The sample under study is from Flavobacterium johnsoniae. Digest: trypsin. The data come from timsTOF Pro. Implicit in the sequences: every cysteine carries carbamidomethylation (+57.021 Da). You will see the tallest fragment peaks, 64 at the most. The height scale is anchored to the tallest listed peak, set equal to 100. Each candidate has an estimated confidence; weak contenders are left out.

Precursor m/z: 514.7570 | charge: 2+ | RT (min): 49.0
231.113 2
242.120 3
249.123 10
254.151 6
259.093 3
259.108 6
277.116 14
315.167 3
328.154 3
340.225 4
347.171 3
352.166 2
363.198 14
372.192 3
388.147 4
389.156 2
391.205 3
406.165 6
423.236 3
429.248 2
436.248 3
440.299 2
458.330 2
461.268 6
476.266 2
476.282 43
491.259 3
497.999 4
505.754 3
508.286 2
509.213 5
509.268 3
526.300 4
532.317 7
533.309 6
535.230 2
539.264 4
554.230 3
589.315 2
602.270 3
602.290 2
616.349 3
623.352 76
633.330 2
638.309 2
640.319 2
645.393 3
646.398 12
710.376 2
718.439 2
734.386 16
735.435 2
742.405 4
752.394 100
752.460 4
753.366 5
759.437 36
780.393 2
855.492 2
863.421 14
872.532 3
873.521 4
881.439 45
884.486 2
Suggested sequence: FEEFLTSR, confident
Modified residues: none
Formula: C47H69N11O15
Calculated monoisotopic mass: 1027.4975 Da
Backbone bonds with an ion: 5 of 7
Protein match: Small ribosomal subunit protein bS6 (rpsF, A5FE77)
Annotated peaks:
a2	249.123
int EE	259.093
b2-H2O	259.108
b2	277.116
y3	363.198
b3-H2O	388.147
b3	406.165
y4	476.282
p-H2O²⁺	505.754
y5	623.352
y6-H2O	734.386
y6	752.394
y7-H2O	863.421
y7	881.439